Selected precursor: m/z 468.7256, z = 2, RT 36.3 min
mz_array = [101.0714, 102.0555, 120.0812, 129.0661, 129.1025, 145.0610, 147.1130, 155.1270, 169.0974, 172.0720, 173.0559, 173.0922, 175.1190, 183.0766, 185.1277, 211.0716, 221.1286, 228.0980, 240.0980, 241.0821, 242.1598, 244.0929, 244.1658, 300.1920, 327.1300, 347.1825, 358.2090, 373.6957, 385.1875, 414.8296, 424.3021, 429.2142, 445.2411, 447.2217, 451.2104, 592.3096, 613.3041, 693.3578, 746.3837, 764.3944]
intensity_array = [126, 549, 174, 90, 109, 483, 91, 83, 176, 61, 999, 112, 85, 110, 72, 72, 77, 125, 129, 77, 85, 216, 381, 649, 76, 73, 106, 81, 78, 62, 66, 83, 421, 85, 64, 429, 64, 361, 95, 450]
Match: [+43.0058]-EATFSNPK [very high]
Elemental formula: C40H61N11O15
Error: +1.9 ppm
Explained intensity: 67%
Protein match: Cold shock domain-containing protein E1 (CSDE1, O75534)
Organism: Homo sapiens
Assigned peaks: 147.1130 y1+ +K, 244.1658 y2+ +P, 358.2090 y3+ +N, 445.2411 y4+ +S, 592.3096 y5+ +F, 693.3578 y6+ +T, 347.1825 y6++, 764.3944 y7+ +A, 173.0559 b1+ +[+43.0058]-E, 244.0929 b2+ +A, 129.1025 y1-H2O+, 746.3837 y7-H2O+, 373.6957 y7-H2O++, 327.1300 b3-H2O+, 145.0610 a1+, 173.0922 int. AT, 102.0555 immonium E, 120.0812 immonium F

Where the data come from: This sample is of Homo sapiens origin. Conditions of this sample: material: cells; strain: 143B.TK- and its rho0 derivative (mixed); method: SILAC labelling, Q Exactive; silac mix: rho0 cells versus parental 143B.TK- cells. Proteolysis was carried out with trypsin. Ions fragmented via HCD.